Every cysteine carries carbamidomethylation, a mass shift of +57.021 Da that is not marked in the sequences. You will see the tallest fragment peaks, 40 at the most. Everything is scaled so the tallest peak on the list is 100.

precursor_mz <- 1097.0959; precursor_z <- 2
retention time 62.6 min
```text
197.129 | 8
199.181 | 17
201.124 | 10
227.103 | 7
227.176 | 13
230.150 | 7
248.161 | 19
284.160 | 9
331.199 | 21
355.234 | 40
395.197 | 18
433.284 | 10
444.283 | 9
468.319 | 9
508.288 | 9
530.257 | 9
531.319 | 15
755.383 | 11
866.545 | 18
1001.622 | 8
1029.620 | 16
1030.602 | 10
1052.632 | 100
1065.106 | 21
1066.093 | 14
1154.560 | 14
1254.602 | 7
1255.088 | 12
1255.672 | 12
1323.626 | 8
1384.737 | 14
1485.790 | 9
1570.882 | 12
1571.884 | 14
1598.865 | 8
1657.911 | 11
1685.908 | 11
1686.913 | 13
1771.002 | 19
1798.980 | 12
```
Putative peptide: LLQIIERYPEETLSLM[Oxidation]TK - confident
Formula: C98H165N23O31S
Theoretical neutral mass: 2192.1763 Da
Share of listed intensity explained: 53%
Bonds covered: 11 of 17
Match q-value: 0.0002
Source protein: DNA-dependent protein kinase catalytic subunit (PRKDC, P78527)
Position in protein: 3468-3485
Protein's organism: Homo sapiens
Measured neutral mass: 2192.177 Da
What each peak is: 248.161 -> y2, 395.197 -> y3, 508.288 -> y4, 227.176 -> b2, 355.234 -> b3, 468.319 -> b4, 866.545 -> b7, 1029.620 -> b8, 1384.737 -> b11, 1485.790 -> b12, 1598.865 -> b13, 1685.908 -> b14, 1798.980 -> b15, 230.150 -> y2-H2O, 331.199 -> y3-CH4SO, 444.283 -> y4-CH4SO, 199.181 -> a2, 1570.882 -> a13, 1657.911 -> a14, 1771.002 -> a15, 1571.884 -> a13+i, 1686.913 -> b14+i

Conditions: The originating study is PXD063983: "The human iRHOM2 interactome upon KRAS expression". Sample from Homo sapiens. The sample: material: cells (anti-HA immunoprecipitate); genotype: HA-iRhom2 wild type; treatment: GFP control; medium: DMEM high glucose with 10% FBS; extract: anti-HA pull-down, on-bead tryptic digest. Proteins were digested with trypsin. Instrument: Q Exactive (fragmentation by HCD).